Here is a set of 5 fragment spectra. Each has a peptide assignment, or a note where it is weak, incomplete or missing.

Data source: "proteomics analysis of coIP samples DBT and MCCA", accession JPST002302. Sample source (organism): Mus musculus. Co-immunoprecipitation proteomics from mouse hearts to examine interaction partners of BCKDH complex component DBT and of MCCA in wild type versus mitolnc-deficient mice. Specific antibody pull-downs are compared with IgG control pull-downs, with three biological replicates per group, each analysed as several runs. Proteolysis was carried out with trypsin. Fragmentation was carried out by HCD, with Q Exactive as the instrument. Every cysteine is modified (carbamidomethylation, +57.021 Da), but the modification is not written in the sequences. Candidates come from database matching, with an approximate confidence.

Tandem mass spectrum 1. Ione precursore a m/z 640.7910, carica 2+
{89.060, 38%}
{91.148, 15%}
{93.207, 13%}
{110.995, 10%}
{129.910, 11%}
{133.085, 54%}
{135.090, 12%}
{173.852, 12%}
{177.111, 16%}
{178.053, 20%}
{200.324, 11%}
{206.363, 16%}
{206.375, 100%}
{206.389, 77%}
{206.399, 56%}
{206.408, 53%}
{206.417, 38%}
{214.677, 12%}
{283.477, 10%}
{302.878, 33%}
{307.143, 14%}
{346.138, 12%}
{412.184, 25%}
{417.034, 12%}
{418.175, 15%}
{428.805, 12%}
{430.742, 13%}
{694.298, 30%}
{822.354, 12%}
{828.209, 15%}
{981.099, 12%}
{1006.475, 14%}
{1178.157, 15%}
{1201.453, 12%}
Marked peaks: 307.143 is y2, 694.298 is y5, 822.354 is y6, 1006.475 is y8, 346.138 is b3, 418.175 is y3-NH3
Hits: {"[Gln->pyro-Glu]-QYALQCVQCK": 0.90}
Intensity explained: 12%

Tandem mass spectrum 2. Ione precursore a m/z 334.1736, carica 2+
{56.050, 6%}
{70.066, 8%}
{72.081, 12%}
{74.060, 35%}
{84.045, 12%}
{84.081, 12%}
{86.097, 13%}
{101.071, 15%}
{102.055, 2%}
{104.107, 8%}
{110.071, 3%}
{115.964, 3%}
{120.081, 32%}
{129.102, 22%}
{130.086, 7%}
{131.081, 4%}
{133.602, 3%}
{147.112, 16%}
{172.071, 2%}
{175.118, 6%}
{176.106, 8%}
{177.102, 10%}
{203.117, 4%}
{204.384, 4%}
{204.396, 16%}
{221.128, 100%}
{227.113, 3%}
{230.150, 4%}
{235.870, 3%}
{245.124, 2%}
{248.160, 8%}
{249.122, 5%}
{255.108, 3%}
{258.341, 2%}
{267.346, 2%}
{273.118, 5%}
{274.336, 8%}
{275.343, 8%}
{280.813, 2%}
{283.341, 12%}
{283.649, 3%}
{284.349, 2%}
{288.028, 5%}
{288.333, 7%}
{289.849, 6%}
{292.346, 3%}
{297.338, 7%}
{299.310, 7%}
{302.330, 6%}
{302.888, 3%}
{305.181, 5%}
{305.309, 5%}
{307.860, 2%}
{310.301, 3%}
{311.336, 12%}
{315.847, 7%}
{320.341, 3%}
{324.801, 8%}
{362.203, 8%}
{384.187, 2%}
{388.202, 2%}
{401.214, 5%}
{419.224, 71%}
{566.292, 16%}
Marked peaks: 147.112 is y1, 248.160 is y2, 305.181 is y3, 362.203 is y4, 419.224 is y5, 566.292 is y6, 283.649 is y6^2+, 249.122 is b2, 129.102 is y1-H2O, 130.086 is y1-NH3, 230.150 is y2-H2O, 401.214 is y5-H2O, 74.060 is a1, 221.128 is a2, 172.071 is GGG internal, 273.118 is GGGT internal, 84.081 is imm(K-NH3), 120.081 is imm(F)
Hits: {"TFGGGTK": 0.99}
Intensity explained: 57%

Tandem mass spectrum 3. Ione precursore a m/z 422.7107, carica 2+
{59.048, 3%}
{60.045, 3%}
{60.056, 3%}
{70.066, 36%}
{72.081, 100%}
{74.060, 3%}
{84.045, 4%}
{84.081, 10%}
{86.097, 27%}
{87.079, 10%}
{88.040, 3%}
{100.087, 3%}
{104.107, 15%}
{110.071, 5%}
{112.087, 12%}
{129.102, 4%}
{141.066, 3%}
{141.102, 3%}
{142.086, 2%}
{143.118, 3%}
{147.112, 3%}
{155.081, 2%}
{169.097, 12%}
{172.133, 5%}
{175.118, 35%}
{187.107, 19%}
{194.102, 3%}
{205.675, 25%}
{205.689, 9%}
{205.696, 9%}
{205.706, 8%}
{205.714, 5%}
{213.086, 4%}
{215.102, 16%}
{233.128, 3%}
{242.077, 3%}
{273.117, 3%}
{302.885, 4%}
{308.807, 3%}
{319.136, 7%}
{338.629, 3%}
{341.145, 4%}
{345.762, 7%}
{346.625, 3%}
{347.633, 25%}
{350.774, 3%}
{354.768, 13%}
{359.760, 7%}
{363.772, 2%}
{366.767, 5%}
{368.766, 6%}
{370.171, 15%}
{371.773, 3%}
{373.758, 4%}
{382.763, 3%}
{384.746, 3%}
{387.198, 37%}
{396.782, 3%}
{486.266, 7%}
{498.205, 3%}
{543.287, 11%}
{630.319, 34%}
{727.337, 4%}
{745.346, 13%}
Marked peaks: 175.118 is y1, 387.198 is y3, 486.266 is y4, 543.287 is y5, 630.319 is y6, 745.346 is y7, 215.102 is b2, 273.117 is y2-NH3, 370.171 is y3-NH3, 727.337 is y7-H2O, 341.145 is b4-H2O, 187.107 is a2, 213.086 is PD internal, 60.045 is imm(S), 70.066 is imm(P), 72.081 is imm(V), 88.040 is imm(D), 112.087 is imm(R-NH3)
Hits: {"VDSGVPDR": 0.99}
Intensity explained: 55%

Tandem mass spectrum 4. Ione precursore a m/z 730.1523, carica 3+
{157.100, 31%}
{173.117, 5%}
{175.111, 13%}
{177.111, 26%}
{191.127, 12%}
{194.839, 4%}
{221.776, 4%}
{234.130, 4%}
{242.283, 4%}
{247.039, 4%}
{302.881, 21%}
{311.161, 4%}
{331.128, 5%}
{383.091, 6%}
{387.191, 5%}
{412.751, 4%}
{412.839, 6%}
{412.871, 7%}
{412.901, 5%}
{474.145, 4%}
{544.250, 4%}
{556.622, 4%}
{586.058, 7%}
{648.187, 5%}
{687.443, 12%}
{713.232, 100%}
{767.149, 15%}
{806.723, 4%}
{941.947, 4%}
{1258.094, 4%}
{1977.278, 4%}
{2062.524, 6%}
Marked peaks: nothing assigned
Hits: no reliable match

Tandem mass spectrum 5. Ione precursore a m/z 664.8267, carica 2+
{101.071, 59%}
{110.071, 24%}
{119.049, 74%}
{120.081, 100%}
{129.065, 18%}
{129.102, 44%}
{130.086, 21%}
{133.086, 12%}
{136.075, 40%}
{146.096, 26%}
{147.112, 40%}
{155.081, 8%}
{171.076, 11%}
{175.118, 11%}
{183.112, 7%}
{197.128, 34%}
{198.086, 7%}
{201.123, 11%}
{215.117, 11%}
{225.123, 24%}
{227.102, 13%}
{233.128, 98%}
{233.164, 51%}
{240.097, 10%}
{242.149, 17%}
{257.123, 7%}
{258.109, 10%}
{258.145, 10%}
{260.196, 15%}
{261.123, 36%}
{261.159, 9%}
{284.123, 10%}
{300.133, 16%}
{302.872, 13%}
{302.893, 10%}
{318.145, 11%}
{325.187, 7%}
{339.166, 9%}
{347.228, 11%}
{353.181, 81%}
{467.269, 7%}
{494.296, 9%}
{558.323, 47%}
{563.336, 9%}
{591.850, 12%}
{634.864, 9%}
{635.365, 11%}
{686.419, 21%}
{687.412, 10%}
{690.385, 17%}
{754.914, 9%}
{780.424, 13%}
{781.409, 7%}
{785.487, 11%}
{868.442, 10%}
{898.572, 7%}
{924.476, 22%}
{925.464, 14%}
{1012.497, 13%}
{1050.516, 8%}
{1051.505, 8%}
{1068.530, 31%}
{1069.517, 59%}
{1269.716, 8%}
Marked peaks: nothing assigned
Hits: no peptide assigned